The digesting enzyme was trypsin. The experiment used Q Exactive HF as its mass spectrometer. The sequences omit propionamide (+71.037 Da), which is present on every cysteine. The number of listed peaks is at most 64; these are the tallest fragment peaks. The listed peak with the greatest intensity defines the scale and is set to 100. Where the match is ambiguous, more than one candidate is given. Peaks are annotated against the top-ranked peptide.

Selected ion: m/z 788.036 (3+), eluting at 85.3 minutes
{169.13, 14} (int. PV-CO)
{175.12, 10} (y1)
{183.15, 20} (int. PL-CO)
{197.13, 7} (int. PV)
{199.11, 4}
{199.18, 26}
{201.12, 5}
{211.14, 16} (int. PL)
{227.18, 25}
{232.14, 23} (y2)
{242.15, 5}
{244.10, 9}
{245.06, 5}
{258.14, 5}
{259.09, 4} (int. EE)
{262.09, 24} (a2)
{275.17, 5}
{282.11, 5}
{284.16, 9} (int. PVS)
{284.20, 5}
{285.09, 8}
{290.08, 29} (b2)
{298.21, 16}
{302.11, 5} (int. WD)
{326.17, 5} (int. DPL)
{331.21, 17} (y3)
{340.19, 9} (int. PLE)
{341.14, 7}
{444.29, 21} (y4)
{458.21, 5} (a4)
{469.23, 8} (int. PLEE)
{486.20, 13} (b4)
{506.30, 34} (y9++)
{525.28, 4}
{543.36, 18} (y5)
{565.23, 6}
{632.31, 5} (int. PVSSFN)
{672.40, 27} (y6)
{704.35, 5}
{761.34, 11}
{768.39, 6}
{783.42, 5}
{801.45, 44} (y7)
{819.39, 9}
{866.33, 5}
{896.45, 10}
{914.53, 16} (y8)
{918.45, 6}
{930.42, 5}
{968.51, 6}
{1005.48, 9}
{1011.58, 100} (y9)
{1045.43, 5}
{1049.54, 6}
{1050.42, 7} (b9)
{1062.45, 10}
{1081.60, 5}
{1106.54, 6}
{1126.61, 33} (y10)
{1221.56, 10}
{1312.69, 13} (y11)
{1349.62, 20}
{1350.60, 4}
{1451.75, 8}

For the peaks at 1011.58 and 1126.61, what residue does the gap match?
gap=115.03; residue=aspartate (D); residue mass=115.03

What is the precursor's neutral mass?
That works out to 2361.086 Da: (m/z − 1.00728) × 3.

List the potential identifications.
DCPVSSFNEWDPLEEVIVGR - 0.99
Likely also present: ILGADTSVDLEETGR (2+), giving b2 at 227.18, b3 at 284.20, y7 at 819.39, y8 at 918.45, y9 at 1005.48, y11 at 1221.56, y13 at 1349.62